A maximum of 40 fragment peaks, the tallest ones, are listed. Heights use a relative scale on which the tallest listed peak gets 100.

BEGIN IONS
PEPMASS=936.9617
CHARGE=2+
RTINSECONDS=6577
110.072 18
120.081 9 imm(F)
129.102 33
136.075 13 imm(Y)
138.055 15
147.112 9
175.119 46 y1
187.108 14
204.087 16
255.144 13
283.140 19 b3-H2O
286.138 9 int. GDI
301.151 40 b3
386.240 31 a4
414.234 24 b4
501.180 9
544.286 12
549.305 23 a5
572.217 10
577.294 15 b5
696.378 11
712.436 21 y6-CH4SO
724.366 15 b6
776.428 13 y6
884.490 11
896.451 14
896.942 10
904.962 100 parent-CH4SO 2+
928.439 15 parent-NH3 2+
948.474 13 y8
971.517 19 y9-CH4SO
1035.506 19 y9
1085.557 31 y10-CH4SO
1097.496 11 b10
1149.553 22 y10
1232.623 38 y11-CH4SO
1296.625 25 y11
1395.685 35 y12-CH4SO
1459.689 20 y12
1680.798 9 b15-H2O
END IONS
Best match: KGDIYFNSGDLLM(+15.99)IDR
Assignment confidence: secure
Monoisotopic mass: 1871.9087 Da | Bond coverage: 8 of 15 | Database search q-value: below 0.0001 | Protein match: Long-chain fatty acid transport protein 2 (Slc27a2, O35488) | Protein's organism: Mus musculus | Precursor neutral mass: 1871.909 Da

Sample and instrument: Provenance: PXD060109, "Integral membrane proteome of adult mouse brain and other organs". The material is from Mus musculus. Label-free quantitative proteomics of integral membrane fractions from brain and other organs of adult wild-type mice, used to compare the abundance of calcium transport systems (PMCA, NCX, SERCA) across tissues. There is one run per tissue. Sample details: genotype: wild type; material: kidney; extract: integral membrane fraction (carbonate-extracted); time: adult. Peptides were produced with trypsin as the protease.